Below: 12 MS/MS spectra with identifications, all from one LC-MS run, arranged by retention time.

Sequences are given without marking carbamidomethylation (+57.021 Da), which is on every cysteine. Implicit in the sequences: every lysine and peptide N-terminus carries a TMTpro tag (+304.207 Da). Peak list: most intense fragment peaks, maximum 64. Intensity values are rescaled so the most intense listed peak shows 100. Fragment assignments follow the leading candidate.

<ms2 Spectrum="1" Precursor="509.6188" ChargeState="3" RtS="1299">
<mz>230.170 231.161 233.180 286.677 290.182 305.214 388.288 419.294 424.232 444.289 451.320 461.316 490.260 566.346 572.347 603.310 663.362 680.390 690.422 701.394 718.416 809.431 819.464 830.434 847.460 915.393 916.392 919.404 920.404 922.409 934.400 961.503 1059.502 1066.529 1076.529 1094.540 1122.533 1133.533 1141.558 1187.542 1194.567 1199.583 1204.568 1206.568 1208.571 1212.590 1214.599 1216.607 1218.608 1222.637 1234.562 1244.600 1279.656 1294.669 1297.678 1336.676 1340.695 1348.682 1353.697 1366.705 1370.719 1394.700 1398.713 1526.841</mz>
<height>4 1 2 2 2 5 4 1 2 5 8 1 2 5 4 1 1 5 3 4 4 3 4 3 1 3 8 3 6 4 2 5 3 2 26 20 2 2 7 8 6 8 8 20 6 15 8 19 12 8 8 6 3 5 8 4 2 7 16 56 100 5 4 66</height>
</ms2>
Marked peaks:
451.32 y1 +K
566.35 y2 +D
680.39 y3 +N
809.43 y4 +E
1066.53 y6 +QE
461.32 b1 +R
231.16 b1^2
718.42 b3 +QE
847.46 b4 +E
424.23 b4^2
961.50 b5 +N
1076.53 b6 +D
663.36 y3-17
572.35 b2-17
286.68 b2-17^2
701.39 b3-17
830.43 b4-17
1059.50 b6-17
690.42 a3
819.46 a4
1526.84 parent
305.21 whole tag
Top candidate: RQEENDK [probable, 90%]
Modified residues: only the fixed ones; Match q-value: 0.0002; Neutral mass: 1525.835 Da; Stretches of unproven order: Q2-E3

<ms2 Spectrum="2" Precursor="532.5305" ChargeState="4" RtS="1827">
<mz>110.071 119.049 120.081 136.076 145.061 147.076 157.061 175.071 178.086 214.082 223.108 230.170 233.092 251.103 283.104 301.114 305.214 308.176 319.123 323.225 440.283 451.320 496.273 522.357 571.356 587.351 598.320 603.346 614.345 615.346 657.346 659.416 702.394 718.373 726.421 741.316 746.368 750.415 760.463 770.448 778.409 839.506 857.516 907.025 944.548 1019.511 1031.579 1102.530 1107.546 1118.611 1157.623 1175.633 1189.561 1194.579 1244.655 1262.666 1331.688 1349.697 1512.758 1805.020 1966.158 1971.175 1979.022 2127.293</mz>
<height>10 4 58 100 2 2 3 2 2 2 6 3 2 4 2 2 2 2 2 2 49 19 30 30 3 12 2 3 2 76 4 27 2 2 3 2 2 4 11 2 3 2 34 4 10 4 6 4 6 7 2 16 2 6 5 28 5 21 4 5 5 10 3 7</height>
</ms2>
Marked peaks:
451.32 y1 +K
522.36 y2 +A
659.42 y3 +H
760.46 y4 +T
857.52 y5 +P
944.55 y6 +S
1031.58 y7 +S
1118.61 y8 +S
1175.63 y9 +G
1262.67 y10 +S
1349.70 y11 +S
1512.76 y12 +Y
615.35 b2 +FY
778.41 b3 +Y
839.51 y5-18
1157.62 y9-18
1244.66 y10-18
1331.69 y11-18
587.35 a2
750.42 a3
145.06 int. SG
147.08 int. SS-28
157.06 int. SS-18
175.07 int. SS
223.11 int. YS-28
233.09 int. YS-18
251.10 int. YS
319.12 int. SSGS
110.07 immonium H
120.08 immonium F
136.08 immonium Y
305.21 whole tag
Top candidate: FYYSSGSSSPTHAK [confident, 99%]
Modified residues: only the fixed ones; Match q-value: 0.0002; Species: Rattus norvegicus; Neutral mass: 2126.093 Da; Stretches of unproven order: F1-Y2

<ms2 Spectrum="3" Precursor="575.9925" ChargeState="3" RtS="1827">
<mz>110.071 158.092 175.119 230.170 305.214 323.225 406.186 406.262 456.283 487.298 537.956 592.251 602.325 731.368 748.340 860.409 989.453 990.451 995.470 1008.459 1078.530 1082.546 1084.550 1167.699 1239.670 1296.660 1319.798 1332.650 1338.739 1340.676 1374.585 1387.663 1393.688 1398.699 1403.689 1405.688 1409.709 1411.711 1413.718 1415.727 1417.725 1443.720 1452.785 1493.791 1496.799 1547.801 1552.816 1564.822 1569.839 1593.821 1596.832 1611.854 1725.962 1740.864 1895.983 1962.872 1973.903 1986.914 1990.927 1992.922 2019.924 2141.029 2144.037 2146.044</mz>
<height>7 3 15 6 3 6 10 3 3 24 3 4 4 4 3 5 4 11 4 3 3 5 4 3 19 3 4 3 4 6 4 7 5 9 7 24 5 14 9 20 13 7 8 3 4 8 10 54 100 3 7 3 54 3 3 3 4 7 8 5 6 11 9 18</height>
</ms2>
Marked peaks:
175.12 y1 +R
487.30 y4 +VNV
602.33 y5 +D
731.37 y6 +E
860.41 y7 +E
989.45 y8 +E
1239.67 b5
1338.74 b6 +V
1452.79 b7 +N
158.09 y1-17
1725.96 parent
305.21 whole tag
Top candidate: KEEEDVNVR [probable, 90%]
Modified residues: only the fixed ones; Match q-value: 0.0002; Species: Rattus norvegicus; Neutral mass: 1724.956 Da; Stretches of unproven order: none

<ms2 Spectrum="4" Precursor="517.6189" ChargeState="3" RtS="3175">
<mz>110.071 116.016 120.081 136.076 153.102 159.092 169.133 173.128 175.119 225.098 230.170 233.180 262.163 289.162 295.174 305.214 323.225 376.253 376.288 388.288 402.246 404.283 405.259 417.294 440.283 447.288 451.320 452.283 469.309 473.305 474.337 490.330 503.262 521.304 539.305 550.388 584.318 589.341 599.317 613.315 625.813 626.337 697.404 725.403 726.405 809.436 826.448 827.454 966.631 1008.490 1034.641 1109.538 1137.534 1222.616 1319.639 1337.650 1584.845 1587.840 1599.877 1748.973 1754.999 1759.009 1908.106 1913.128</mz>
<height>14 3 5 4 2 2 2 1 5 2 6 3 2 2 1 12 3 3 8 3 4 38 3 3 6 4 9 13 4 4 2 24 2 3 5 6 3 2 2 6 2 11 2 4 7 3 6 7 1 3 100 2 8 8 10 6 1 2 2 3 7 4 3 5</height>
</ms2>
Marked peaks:
175.12 y1 +R
289.16 y2 +N
402.25 y3 +L
539.31 y4 +H
626.34 y5 +S
452.28 b1 +F
725.40 b3 +CI
826.45 b4 +T
584.32 a2
697.40 a3
110.07 immonium H
120.08 immonium F
305.21 whole tag
827.45 b4 isotope
Top candidate: FCITVSHLNR [confident, 99%]
Modified residues: only the fixed ones; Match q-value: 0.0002; Species: Rattus norvegicus; Neutral mass: 1549.835 Da; Stretches of unproven order: C2-I3

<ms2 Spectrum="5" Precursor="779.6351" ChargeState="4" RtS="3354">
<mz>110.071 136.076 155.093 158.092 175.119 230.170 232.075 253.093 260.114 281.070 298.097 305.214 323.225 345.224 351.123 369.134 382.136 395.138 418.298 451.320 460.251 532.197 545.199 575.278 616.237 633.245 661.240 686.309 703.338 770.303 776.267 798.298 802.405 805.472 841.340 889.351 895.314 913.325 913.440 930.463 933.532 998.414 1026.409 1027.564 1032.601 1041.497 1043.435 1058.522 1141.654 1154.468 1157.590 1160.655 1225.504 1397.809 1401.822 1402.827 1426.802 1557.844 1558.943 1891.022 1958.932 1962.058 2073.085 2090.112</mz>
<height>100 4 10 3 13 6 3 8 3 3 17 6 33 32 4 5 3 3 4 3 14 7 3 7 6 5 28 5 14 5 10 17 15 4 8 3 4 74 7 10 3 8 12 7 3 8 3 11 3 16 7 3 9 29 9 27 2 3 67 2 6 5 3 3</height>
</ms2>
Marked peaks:
175.12 y1 +R
345.22 y3 +GL
460.25 y4 +D
575.28 y5 +D
703.34 y6 +Q
802.41 y7 +V
930.46 y8 +Q
1058.52 y9 +Q
1157.59 y10 +V
1958.93 b14
158.09 y1-17
686.31 y6-17
913.44 y8-17
1041.50 y9-17
382.14 int. EHD
395.14 int. CAY
545.20 int. YEHD
110.07 immonium H
136.08 immonium Y
305.21 whole tag
Top candidate: HCAYEHDIQALSTQVQQVQDDGLR [probable, 90%]
Modified residues: only the fixed ones; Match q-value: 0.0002; Species: Rattus norvegicus; Neutral mass: 3114.511 Da; Stretches of unproven order: H1-Q14, G22-L23

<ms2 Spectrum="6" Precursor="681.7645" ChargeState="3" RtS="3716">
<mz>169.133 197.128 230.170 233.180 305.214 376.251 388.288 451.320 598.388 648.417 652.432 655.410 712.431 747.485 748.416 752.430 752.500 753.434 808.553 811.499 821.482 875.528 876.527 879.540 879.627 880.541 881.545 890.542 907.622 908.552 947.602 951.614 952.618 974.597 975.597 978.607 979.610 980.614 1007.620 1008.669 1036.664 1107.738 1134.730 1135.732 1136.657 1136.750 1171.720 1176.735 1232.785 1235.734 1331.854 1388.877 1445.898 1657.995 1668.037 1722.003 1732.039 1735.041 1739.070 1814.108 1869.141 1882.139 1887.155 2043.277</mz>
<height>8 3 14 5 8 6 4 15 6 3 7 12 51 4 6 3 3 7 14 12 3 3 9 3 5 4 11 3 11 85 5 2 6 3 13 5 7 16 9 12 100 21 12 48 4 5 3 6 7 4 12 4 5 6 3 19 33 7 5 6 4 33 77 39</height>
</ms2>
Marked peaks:
451.32 y1 +K
598.39 y2 +F
655.41 y3 +G
712.43 y4 +G
811.50 y5 +V
908.55 y6 +P
1007.62 y7 +V
1136.66 y8 +E
1235.73 y9 +V
1668.04 y10 +K
376.25 b1 +A
808.55 b2 +K
907.62 b3 +V
1036.66 b4 +E
1135.73 b5 +V
1232.79 b6 +P
1331.85 b7 +V
1388.88 b8 +G
1445.90 b9 +G
879.63 a3
1008.67 a4
1107.74 a5
2043.28 parent
169.13 int. VP-28
197.13 int. VP
305.21 whole tag
Top candidate: AKVEVPVGGFK [confident, 99%]
Modified residues: only the fixed ones; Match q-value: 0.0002; Neutral mass: 2042.272 Da; Stretches of unproven order: none

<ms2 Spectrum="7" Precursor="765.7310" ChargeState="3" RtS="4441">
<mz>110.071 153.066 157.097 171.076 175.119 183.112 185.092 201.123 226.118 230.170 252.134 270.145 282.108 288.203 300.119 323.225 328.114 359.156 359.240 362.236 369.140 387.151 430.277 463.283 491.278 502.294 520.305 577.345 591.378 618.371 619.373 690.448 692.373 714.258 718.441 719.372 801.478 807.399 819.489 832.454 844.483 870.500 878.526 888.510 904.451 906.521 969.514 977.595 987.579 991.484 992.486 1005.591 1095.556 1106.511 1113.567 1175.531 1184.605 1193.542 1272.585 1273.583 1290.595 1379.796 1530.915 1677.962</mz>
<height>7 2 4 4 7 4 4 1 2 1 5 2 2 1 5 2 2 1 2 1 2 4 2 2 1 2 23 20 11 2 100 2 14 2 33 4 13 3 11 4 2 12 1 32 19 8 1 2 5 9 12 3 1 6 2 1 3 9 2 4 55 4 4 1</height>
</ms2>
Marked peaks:
175.12 y1 +R
288.20 y2 +L
359.24 y3 +A
430.28 y4 +A
577.35 y5 +F
692.37 y6 +D
807.40 y7 +D
904.45 y8 +P
991.48 y9 +S
1106.51 y10 +D
1193.54 y11 +S
1290.60 y12 +P
362.24 b1 +G
463.28 b2 +T
520.31 b3 +G
619.37 b4 +V
718.44 b5 +V
819.49 b6 +T
906.52 b7 +S
1005.59 b8 +V
1175.53 y11-18
1272.59 y12-18
502.29 b3-18
801.48 b6-18
888.51 b7-18
987.58 b8-18
591.38 a4
690.45 a5
878.53 a7
977.60 a8
157.10 int. GV
183.11 int. VT-18
185.09 int. PS
201.12 int. VT
282.11 int. PSD-18
300.12 int. PSD
328.11 int. PDD
387.15 int. PSDS
Top candidate: GTGVVTSVPSDSPDDFAALR [confident, 99%]
Modified residues: only the fixed ones; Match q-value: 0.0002; Neutral mass: 2294.171 Da; Stretches of unproven order: none

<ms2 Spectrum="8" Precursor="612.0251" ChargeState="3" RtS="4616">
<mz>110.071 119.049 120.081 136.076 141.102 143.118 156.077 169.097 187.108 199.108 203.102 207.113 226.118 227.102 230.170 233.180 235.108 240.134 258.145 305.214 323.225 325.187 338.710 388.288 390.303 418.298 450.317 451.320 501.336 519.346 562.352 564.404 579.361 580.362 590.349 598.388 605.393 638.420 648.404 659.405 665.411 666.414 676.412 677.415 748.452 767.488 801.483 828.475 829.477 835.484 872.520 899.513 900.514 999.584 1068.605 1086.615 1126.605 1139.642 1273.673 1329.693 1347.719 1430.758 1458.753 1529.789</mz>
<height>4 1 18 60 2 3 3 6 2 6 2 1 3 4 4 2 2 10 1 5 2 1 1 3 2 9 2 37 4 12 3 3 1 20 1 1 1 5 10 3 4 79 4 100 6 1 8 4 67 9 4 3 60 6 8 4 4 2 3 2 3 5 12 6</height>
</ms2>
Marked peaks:
451.32 y1 +K
580.36 y2 +E
677.42 y3 +P
748.45 y4 +A
835.48 y5 +S
418.30 b1 +L
519.35 b2 +T
666.41 b3 +F
829.48 b4 +Y
900.51 b5 +A
999.58 b6 +V
1086.62 b7 +S
562.35 y2-18
659.41 y3-18
501.34 b2-18
648.40 b3-18
1068.61 b7-18
1139.64 b8-18
390.30 a1
638.42 a3
801.48 a4
872.52 a5
141.10 int. AP-28
169.10 int. AP
187.11 int. VS
199.11 int. PE-28
207.11 int. YA-28
227.10 int. PE
235.11 int. YA
240.13 int. AVS-18
258.15 int. AVS
120.08 immonium F
136.08 immonium Y
305.21 whole tag
Top candidate: LTFYAVSAPEK [confident, 99%]
Modified residues: only the fixed ones; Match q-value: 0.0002; Species: Rattus norvegicus; Neutral mass: 1833.053 Da; Stretches of unproven order: none

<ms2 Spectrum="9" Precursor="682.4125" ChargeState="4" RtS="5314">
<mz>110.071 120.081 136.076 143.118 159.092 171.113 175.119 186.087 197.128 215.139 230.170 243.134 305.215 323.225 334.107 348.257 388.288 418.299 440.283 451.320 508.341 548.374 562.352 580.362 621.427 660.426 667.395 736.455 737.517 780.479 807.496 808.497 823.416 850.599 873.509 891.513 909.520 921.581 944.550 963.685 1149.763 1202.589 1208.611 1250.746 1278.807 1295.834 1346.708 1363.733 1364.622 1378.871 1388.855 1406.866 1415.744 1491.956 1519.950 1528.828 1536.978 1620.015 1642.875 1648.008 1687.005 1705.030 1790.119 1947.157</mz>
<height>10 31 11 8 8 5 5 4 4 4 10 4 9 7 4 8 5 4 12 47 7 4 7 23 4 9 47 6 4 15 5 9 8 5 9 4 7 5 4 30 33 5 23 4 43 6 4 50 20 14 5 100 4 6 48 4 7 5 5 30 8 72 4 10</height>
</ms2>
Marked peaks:
451.32 y1 +K
580.36 y2 +E
667.40 y3 +S
780.48 y4 +L
909.52 y5 +E
737.52 b1 +K
850.60 b2 +L
963.69 b3 +L
1149.76 b4 +W
1278.81 b5 +E
1406.87 b6 +Q
1519.95 b7 +L
1648.01 b8 +Q
1705.03 b9 +G
1947.16 b11 +LE
562.35 y2-18
891.51 y5-18
1388.86 b6-18
1687.01 b9-18
1378.87 a6
1491.96 a7
1620.02 a8
143.12 int. GL-28
171.11 int. GL
186.09 int. QG
215.14 int. LE-28
243.13 int. LE
159.09 immonium W
305.22 whole tag
Top candidate: KLLWEQLQGLELSEK [confident, 99%]
Modified residues: only the fixed ones; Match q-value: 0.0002; Species: Rattus norvegicus; Neutral mass: 2725.621 Da; Stretches of unproven order: none

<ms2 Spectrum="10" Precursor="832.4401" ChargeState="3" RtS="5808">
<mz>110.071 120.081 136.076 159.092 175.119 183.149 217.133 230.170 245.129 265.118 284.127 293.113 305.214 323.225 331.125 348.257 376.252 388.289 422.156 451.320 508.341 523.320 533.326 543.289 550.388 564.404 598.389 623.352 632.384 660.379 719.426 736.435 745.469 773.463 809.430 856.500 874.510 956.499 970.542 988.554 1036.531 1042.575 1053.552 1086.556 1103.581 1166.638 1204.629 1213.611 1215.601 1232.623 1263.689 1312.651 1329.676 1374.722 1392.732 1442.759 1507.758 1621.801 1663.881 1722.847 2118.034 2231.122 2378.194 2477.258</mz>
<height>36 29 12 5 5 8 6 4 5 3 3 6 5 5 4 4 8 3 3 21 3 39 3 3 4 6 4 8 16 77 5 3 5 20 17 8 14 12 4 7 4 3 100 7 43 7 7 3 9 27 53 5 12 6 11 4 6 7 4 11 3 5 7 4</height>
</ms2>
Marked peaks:
175.12 y1 +R
623.35 y5
809.43 y6 +W
956.50 y7 +F
1053.55 y8 +P
1166.64 y9 +I
1263.69 y10 +P
1392.73 y11 +E
1507.76 y12 +D
1621.80 y13 +N
1722.85 y14 +T
376.25 b1 +A
523.32 b2 +F
660.38 b3 +H
773.46 b4 +I
874.51 b5 +T
988.55 b6 +N
1103.58 b7 +D
1232.62 b8 +E
1329.68 b9 +P
1442.76 b10 +I
1036.53 y8-17
1374.72 y11-18
856.50 b5-18
970.54 b6-18
1086.56 b7-17
543.29 b7-18^2
1215.60 b8-17
1312.65 b9-17
348.26 a1
632.38 a3
745.47 a4
1204.63 a8
217.13 int. PF-28
245.13 int. PF
331.13 int. TND
110.07 immonium H
120.08 immonium F
159.09 immonium W
305.21 whole tag
Top candidate: AFHITNDEPIPFWTFLSR [confident, 99%]
Modified residues: only the fixed ones; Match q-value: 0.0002; Species: Rattus norvegicus; Neutral mass: 2494.298 Da; Stretches of unproven order: T14-S17

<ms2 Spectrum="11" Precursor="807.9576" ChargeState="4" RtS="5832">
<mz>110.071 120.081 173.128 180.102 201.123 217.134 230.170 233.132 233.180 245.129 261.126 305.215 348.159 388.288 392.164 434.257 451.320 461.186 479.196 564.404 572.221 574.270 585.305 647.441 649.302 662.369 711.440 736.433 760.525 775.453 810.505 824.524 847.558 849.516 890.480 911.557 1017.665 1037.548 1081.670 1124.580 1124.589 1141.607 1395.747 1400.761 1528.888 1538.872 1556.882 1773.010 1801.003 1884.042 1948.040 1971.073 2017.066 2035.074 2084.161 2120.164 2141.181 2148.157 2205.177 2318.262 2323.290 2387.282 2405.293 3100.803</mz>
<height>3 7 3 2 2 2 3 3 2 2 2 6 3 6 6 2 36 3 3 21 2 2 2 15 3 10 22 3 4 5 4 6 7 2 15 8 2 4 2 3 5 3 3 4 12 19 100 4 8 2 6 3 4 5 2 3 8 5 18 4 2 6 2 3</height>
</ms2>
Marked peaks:
451.32 y1 +K
564.40 y2 +I
711.44 y3 +M[+15.9949]
824.52 y4 +I
911.56 y5 +S
1081.67 y7 +GI
434.26 b1 +E
662.37 b3 +EV
775.45 b4 +I
890.48 b5 +D
1037.55 b6 +F
1124.58 b7 +S
1556.88 b8 +K
1801.00 b10 +PF
1948.04 b11 +M[+15.9949]
2035.07 b12 +S
2148.16 b13 +L
2205.18 b14 +G
2318.26 b15 +I
2405.29 b16 +S
647.44 y3-64
760.53 y4-64
847.56 y5-64
1017.67 y7-64
1538.87 b8-18
1884.04 b11-64
1971.07 b12-64
2017.07 b12-18
2084.16 b13-64
2141.18 b14-64
2387.28 b16-18
1528.89 a8
1773.01 a10
2120.16 a13
173.13 int. SL-28
201.12 int. SL
217.13 int. PF-28
233.13 int. IM[+15.9949]-28
245.13 int. PF
261.13 int. IM[+15.9949]
348.16 int. M[+15.9949]SL
392.16 int. PFM[+15.9949]
479.20 int. PFM[+15.9949]S
649.30 int. PFM[+15.9949]SLG
120.08 immonium F
305.22 whole tag
Top candidate: EEVIDFSKPFM[+15.9949]SLGISIM[+15.9949]IK [confident, 99%]
Modified residues: oxidation on M11 and oxidation on M18; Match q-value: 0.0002; Neutral mass: 3227.801 Da; Stretches of unproven order: E2-V3, P9-F10

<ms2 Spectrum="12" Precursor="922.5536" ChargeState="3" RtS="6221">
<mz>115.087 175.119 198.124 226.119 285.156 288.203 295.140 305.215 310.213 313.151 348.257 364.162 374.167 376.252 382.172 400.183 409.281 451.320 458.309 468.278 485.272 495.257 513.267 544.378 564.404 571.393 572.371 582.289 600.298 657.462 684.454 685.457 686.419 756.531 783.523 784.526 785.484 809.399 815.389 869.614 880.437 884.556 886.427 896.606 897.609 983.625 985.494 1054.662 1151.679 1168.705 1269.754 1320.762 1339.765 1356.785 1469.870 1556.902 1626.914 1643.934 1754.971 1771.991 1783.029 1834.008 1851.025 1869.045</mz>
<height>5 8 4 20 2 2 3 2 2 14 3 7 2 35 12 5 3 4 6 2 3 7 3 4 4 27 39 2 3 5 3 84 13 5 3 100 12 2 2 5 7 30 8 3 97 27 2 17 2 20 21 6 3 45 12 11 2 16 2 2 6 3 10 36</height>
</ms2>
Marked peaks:
175.12 y1 +R
288.20 y2 +I
458.31 y4 +GL
571.39 y5 +L
686.42 y6 +D
785.48 y7 +V
884.56 y8 +V
983.63 y9 +V
1054.66 y10 +A
1168.71 y11 +N
1269.75 y12 +T
1356.79 y13 +S
1469.87 y14 +L
1556.90 y15 +S
1643.93 y16 +S
1771.99 y17 +Q
1869.05 y18 +P
376.25 b1 +A
572.37 b3 +PV
685.46 b4 +I
784.53 b5 +V
897.61 b6 +I
1783.03 b15
1151.68 y11-17
1339.77 y13-17
1626.91 y16-17
1754.97 y17-17
1851.03 y18-18
348.26 a1
544.38 a3
657.46 a4
756.53 a5
869.61 a6
198.12 int. PQ-28
226.12 int. PQ
285.16 int. NAV
295.14 int. PQS-18
310.21 int. PVI
313.15 int. PQS
374.17 int. STNA
400.18 int. PQSS
409.28 int. PVIV
513.27 int. PQSSL
600.30 int. PQSSLS
305.22 whole tag
Top candidate: APVIVIPQSSLSTNAVVVDLGLIR [confident, 99%]
Modified residues: only the fixed ones; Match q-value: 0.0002; Species: Rattus norvegicus; Neutral mass: 2764.639 Da; Stretches of unproven order: P2-V3, G21-L22

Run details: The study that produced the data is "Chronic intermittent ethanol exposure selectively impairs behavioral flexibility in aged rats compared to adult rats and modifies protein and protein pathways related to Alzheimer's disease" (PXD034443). This one is from Rattus norvegicus. Cleaved with trypsin. MS instrument: Q Exactive HF.